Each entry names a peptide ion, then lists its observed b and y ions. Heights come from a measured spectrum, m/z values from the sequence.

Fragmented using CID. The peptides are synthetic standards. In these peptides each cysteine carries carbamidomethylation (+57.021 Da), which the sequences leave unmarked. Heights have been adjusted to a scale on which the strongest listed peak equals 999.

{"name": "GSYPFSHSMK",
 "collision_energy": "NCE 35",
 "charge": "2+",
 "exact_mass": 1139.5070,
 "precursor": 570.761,
 "ms2": [[278.153, 34, "y2"], [295.142, 4, "y5 2+"], [308.124, 20, "b3"], [365.185, 36, "y3"], [405.177, 19, "b4"], [417.202, 607, "y7 2+"], [432.188, 38, "b8 2+"], [497.708, 42, "b9 2+"], [498.734, 381, "y8 2+"], [502.244, 43, "y4"], [542.250, 174, "y9 2+"], [552.245, 546, "b5"], [589.276, 114, "y5"], [639.277, 19, "b6"], [736.345, 86, "y6"], [776.336, 24, "b7"], [833.397, 999, "y7"], [863.368, 41, "b8"], [994.409, 74, "b9"], [996.461, 28, "y8"]]}

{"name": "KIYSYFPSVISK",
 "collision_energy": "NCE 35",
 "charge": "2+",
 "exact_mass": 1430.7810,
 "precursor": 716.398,
 "ms2": [[234.145, 79, "y2"], [242.186, 75, "b2"], [347.229, 96, "y3"], [389.229, 8, "y7 2+"], [401.710, 2, "b6 2+"], [405.250, 70, "b3"], [446.297, 22, "y4"], [450.237, 4, "b7 2+"], [492.282, 55, "b4"], [514.277, 1, "y9 2+"], [533.329, 54, "y5"], [543.287, 13, "b9 2+"], [595.808, 11, "y10 2+"], [599.829, 7, "b10 2+"], [630.382, 598, "y6"], [643.345, 19, "b11 2+"], [652.350, 8, "y11 2+"], [655.345, 241, "b5"], [777.451, 566, "y7"], [802.413, 242, "b6"], [899.466, 15, "b7"], [940.514, 316, "y8"], [986.498, 22, "b8"], [1027.546, 435, "y9"], [1085.567, 155, "b9"], [1190.609, 999, "y10"], [1198.651, 222, "b10"], [1285.683, 78, "b11"], [1303.693, 362, "y11"]]}

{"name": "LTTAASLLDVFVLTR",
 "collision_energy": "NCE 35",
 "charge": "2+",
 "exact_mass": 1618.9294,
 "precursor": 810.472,
 "ms2": [[276.167, 57, "y2"], [316.187, 54, "b3"], [387.224, 48, "b4"], [389.251, 182, "y3"], [425.245, 22, "y7 2+"], [458.261, 38, "b5"], [488.319, 249, "y4"], [538.329, 250, "y9 2+"], [545.293, 278, "b6"], [617.364, 165, "y11 2+"], [635.388, 447, "y5"], [658.377, 144, "b7"], [703.406, 536, "y13 2+"], [734.456, 245, "y6"], [771.461, 387, "b8"], [849.483, 803, "y7"], [886.488, 208, "b9"], [962.567, 999, "y8"], [985.556, 178, "b10"], [1075.651, 867, "y9"], [1132.625, 142, "b11"], [1162.683, 698, "y10"], [1231.693, 124, "b12"], [1233.720, 220, "y11"], [1304.757, 111, "y12"], [1344.777, 107, "b13"], [1405.805, 15, "y13"], [1445.825, 116, "b14"]]}

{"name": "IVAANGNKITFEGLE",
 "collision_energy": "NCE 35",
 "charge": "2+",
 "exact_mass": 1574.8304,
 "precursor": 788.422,
 "ms2": [[261.145, 29, "y2"], [284.197, 28, "b3"], [318.166, 40, "y3"], [355.234, 15, "b4"], [441.264, 6, "b9 2+"], [447.209, 591, "y4"], [469.277, 31, "b5"], [526.298, 16, "b6"], [554.288, 13, "y10 2+"], [565.322, 37, "b11 2+"], [594.277, 91, "y5"], [611.309, 15, "y11 2+"], [629.843, 81, "b12 2+"], [640.341, 55, "b7"], [646.828, 26, "y12 2+"], [658.354, 239, "b13 2+"], [682.346, 65, "y13 2+"], [695.325, 125, "y6"], [714.896, 558, "b14 2+"], [731.880, 27, "y14 2+"], [768.436, 90, "b8"], [808.409, 34, "y7"], [881.520, 191, "b9"], [936.504, 19, "y8"], [982.568, 156, "b10"], [1050.547, 30, "y9"], [1107.568, 37, "y10"], [1129.636, 999, "b11"], [1221.611, 37, "y11"], [1258.679, 175, "b12"], [1292.648, 20, "y12"], [1315.700, 76, "b13"], [1363.685, 41, "y13"], [1428.785, 5, "b14"]]}

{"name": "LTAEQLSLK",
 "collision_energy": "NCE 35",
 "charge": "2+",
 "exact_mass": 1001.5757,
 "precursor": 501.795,
 "ms2": [[147.113, 9, "y1"], [215.139, 228, "b2"], [230.660, 1, "y4 2+"], [260.197, 44, "y2"], [286.176, 7, "b3"], [294.689, 1, "y5 2+"], [347.229, 150, "y3"], [359.211, 4, "y6 2+"], [394.729, 68, "y7 2+"], [415.219, 50, "b4"], [445.253, 79, "y8 2+"], [460.313, 67, "y4"], [543.277, 28, "b5"], [588.372, 115, "y5"], [656.361, 68, "b6"], [717.414, 162, "y6"], [743.393, 35, "b7"], [788.451, 999, "y7"], [856.477, 44, "b8"], [889.499, 135, "y8"]]}

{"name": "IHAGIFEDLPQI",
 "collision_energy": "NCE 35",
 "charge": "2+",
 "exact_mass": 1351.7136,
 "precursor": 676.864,
 "ms2": [[251.150, 8, "b2"], [260.160, 17, "y2"], [320.184, 1, "b6 2+"], [322.187, 4, "b3"], [357.213, 416, "y3"], [379.209, 5, "b4"], [442.219, 4, "b8 2+"], [470.297, 46, "y4"], [492.293, 42, "b5"], [498.761, 9, "b9 2+"], [547.287, 25, "b10 2+"], [585.324, 13, "y5"], [611.317, 301, "b11 2+"], [620.322, 43, "y11 2+"], [639.361, 49, "b6"], [714.367, 17, "y6"], [768.404, 50, "b7"], [861.435, 37, "y7"], [883.431, 92, "b8"], [974.519, 2, "y8"], [996.515, 999, "b9"], [1031.541, 4, "y9"], [1093.568, 48, "b10"], [1102.578, 11, "y10"], [1221.626, 19, "b11"], [1239.637, 2, "y11"]]}

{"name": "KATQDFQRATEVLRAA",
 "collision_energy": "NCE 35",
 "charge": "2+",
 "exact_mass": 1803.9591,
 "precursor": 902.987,
 "ms2": [[301.187, 10, "b3"], [317.193, 27, "y3"], [429.246, 13, "b4"], [430.277, 60, "y4"], [488.254, 12, "b8 2+"], [529.346, 358, "y5"], [544.273, 172, "b5"], [557.820, 16, "y10 2+"], [574.296, 22, "b10 2+"], [631.354, 999, "y11 2+"], [638.818, 84, "b11 2+"], [658.388, 92, "y6"], [688.868, 182, "y12 2+"], [691.341, 213, "b6"], [744.894, 67, "b13 2+"], [752.897, 66, "y13 2+"], [759.436, 170, "y7"], [803.421, 134, "y14 2+"], [819.400, 46, "b7"], [822.944, 441, "b14 2+"], [830.473, 340, "y8"], [838.939, 267, "y15 2+"], [858.463, 311, "b15 2+"], [975.501, 101, "b8"], [986.574, 27, "y9"], [1046.538, 32, "b9"], [1114.633, 17, "y10"], [1147.585, 39, "b10"], [1261.701, 277, "y11"], [1276.628, 379, "b11"], [1375.696, 54, "b12"], [1376.728, 38, "y12"], [1488.781, 82, "b13"], [1504.787, 2, "y13"], [1605.834, 2, "y14"], [1644.882, 16, "b14"]]}

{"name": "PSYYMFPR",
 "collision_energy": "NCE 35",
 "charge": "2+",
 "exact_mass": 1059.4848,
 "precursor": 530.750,
 "ms2": [[175.119, 16, "y1"], [185.092, 146, "b2"], [272.172, 159, "y2"], [348.155, 162, "b3"], [357.176, 9, "y5 2+"], [419.240, 406, "y3"], [438.707, 25, "y6 2+"], [482.223, 5, "y7 2+"], [511.219, 184, "b4"], [550.281, 601, "y4"], [642.259, 134, "b5"], [713.344, 788, "y5"], [789.328, 95, "b6"], [876.407, 999, "y6"], [886.380, 22, "b7"], [963.439, 466, "y7"]]}

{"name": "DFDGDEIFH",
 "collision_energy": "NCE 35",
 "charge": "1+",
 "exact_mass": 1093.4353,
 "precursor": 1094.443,
 "ms2": [[303.145, 8, "y2"], [378.130, 40, "b3"], [416.229, 176, "y3"], [435.151, 119, "b4"], [545.272, 259, "y4"], [550.178, 119, "b5"], [660.299, 42, "y5"], [679.221, 372, "b6"], [717.320, 932, "y6"], [792.305, 705, "b7"], [832.347, 289, "y7"], [939.373, 659, "b8"], [979.416, 999, "y8"]]}

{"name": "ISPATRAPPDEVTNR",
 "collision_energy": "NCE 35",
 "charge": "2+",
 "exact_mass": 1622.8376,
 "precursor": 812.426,
 "ms2": [[289.162, 9, "y2"], [298.176, 3, "b3"], [349.203, 1, "b7 2+"], [369.213, 7, "b4"], [390.210, 17, "y3"], [446.256, 3, "b9 2+"], [464.230, 18, "y8 2+"], [470.261, 11, "b5"], [489.278, 169, "y4"], [499.749, 5, "y9 2+"], [503.769, 4, "b10 2+"], [568.291, 12, "b11 2+"], [577.799, 12, "y10 2+"], [617.825, 18, "b12 2+"], [618.321, 916, "y5"], [626.362, 161, "b6"], [628.323, 24, "y11 2+"], [663.842, 12, "y12 2+"], [668.349, 21, "b13 2+"], [697.399, 151, "b7"], [712.368, 145, "y13 2+"], [725.370, 11, "b14 2+"], [733.348, 44, "y6"], [755.884, 36, "y14 2+"], [794.452, 213, "b8"], [830.400, 41, "y7"], [891.505, 11, "b9"], [927.453, 424, "y8"], [998.490, 258, "y9"], [1006.532, 999, "b10"], [1135.574, 171, "b11"], [1154.591, 4, "y10"], [1234.643, 45, "b12"], [1255.639, 1, "y11"], [1326.676, 1, "y12"], [1335.690, 16, "b13"], [1423.729, 1, "y13"], [1449.733, 65, "b14"], [1510.761, 1, "y14"]]}

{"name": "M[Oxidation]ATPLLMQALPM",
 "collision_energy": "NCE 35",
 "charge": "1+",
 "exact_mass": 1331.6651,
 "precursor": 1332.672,
 "ms2": [[530.264, 1, "b5"], [643.348, 6, "b6"], [690.331, 3, "y6"], [774.389, 23, "b7"], [803.415, 3, "y7"], [902.447, 28, "b8"], [973.485, 130, "b9"], [1013.552, 30, "y9"], [1086.569, 999, "b10"], [1114.600, 10, "y10"], [1183.621, 39, "b11"]]}

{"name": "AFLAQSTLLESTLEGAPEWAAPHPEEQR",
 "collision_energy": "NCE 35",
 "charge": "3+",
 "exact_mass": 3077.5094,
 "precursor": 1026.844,
 "ms2": [[303.178, 8, "y2"], [332.197, 82, "b3"], [398.191, 60, "y6 2+"], [403.234, 73, "b4"], [432.220, 16, "y3"], [446.717, 73, "y7 2+"], [482.236, 160, "y8 2+"], [517.754, 89, "y9 2+"], [531.293, 71, "b5"], [561.263, 10, "y4"], [610.794, 105, "y10 2+"], [618.325, 41, "b6"], [658.315, 166, "y5"], [719.372, 27, "b7"], [723.842, 999, "y12 2+"], [759.360, 196, "y13 2+"], [787.871, 670, "y14 2+"], [795.374, 29, "y6"], [832.456, 132, "b8"], [892.427, 468, "y7"], [945.540, 148, "b9"], [959.458, 294, "y17 2+"], [963.464, 108, "y8"], [1034.501, 31, "y9"], [1074.583, 177, "b10"], [1161.615, 52, "b11"], [1220.581, 33, "y10"], [1259.634, 2, "b24 2+"], [1262.663, 27, "b12"], [1324.156, 2, "b25 2+"], [1375.747, 260, "b13"], [1388.677, 1, "b26 2+"], [1446.676, 52, "y12"], [1504.243, 9, "y27 2+"], [1504.789, 101, "b14"], [1517.713, 6, "y13"], [1561.811, 47, "b15"], [1632.848, 207, "b16"], [1729.901, 4, "b17"], [1816.861, 1, "y16"], [1858.943, 18, "b18"]]}